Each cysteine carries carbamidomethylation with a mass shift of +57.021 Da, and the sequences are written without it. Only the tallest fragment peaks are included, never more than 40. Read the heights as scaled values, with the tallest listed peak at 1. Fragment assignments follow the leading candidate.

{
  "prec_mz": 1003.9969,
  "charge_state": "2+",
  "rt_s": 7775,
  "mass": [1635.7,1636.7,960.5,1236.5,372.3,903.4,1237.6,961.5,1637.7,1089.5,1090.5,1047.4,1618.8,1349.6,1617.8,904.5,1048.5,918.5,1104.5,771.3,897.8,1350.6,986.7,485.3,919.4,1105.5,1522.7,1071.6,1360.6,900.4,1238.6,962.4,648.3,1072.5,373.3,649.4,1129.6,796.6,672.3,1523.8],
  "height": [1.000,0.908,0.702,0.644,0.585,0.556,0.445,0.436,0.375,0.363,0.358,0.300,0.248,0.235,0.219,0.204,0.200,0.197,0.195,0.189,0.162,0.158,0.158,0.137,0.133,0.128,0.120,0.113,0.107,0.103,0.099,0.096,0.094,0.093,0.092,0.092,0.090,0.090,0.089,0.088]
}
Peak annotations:
* 372.3 = y3 +PQK
* 485.3 = y4 +I
* 648.3 = y5 +Y
* 903.4 = y8 +PGT
* 960.5 = y9 +G
* 1089.5 = y10 +E
* 1236.5 = y11 +F
* 1349.6 = y12 +L
* 771.3 = b7
* 918.5 = b8 +F
* 1047.4 = b9 +E
* 1104.5 = b10 +G
* 1522.7 = b14
* 1635.7 = b15 +I
* 1071.6 = y10-H2O
* 900.4 = b8-H2O
* 1617.8 = b15-H2O
* 373.3 = y3 isotope
* 904.5 = y8 isotope
* 919.4 = b8 isotope
* 961.5 = y9 isotope
* 1048.5 = b9 isotope
* 1072.5 = y10-H2O isotope
* 1105.5 = b10 isotope
* 1237.6 = y11 isotope
* 1350.6 = y12 isotope
* 1523.8 = b14 isotope
* 1636.7 = b15 isotope
Call: VAGDEWLFEGPGTYIPQK (99%)
Mods: none; Molecular formula: C94H135N21O28; Bonds covered: 8 of 17

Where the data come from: The origin of the sample is Magallana gigas. Proteolysis was carried out with trypsin. MS2 fragmentation method: CID. MS2 resolution: low (0.5 m/z tolerance).